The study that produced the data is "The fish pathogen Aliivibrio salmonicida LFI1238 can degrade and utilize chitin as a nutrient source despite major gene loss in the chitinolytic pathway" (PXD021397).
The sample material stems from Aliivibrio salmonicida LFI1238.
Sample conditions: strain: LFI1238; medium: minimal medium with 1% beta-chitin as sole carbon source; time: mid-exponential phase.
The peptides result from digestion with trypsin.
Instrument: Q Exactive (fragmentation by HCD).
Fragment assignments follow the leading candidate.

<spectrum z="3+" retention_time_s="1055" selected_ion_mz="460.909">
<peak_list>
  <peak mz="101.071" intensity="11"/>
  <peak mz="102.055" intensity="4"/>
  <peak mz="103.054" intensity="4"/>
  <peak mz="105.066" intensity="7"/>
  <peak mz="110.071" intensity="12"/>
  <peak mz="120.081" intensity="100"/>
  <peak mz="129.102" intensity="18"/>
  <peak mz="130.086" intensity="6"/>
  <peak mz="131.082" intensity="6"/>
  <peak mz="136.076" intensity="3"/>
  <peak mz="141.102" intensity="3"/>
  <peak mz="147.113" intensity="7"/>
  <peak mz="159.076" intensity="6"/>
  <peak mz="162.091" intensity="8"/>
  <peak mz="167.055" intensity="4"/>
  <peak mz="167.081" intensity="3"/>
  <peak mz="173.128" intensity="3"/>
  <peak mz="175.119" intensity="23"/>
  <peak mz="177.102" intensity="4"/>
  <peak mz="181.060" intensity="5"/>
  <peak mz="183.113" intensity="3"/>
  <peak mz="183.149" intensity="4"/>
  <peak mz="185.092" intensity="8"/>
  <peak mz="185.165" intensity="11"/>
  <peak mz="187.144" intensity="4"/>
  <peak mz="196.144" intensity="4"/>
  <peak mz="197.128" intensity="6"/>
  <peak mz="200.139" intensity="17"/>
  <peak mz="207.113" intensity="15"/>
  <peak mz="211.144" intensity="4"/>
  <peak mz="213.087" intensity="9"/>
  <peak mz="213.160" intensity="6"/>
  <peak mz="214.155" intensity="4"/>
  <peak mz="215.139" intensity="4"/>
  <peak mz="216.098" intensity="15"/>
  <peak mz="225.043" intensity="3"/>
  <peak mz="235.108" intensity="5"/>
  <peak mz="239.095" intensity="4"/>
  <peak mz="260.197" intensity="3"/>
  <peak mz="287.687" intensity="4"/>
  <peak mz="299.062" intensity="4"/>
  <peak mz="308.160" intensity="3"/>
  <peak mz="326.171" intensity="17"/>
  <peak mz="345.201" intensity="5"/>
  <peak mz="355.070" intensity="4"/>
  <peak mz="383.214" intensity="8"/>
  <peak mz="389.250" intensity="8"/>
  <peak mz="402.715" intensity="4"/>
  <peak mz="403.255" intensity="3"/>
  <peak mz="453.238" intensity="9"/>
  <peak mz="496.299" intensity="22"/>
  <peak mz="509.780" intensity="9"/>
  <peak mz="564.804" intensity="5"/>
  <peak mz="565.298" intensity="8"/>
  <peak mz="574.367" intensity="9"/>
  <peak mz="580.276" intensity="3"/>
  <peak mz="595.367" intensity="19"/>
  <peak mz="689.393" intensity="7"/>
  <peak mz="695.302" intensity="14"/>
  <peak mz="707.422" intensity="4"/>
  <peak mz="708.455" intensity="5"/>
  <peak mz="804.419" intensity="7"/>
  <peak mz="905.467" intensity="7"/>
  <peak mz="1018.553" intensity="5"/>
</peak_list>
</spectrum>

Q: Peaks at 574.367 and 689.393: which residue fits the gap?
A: Difference 115.026, in line with aspartate (D) (residue mass 115.027).

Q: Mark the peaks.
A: 175.119 y1 | 389.250 y3 | 574.367 y5 | 287.687 y5 2+ | 689.393 y6 | 345.201 y6 2+ | 804.419 y7 | 402.715 y7 2+ | 905.467 y8 | 453.238 y8 2+ | 1018.553 y9 | 509.780 y9 2+ | 235.108 b2 | 564.804 y10-H2O 2+ | 565.298 y10-NH3 2+ | 207.113 a2 | 187.144 LT-CO internal | 197.128 LT-H2O internal | 215.139 LT internal | 216.098 SQ internal | 101.071 immonium Q | 120.081 immonium F

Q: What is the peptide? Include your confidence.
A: FSQLTDDGKTLR [near certain]

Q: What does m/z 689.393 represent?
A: m/z 689.393: y6, the last 6 residues (DGKTLR), charge 1+.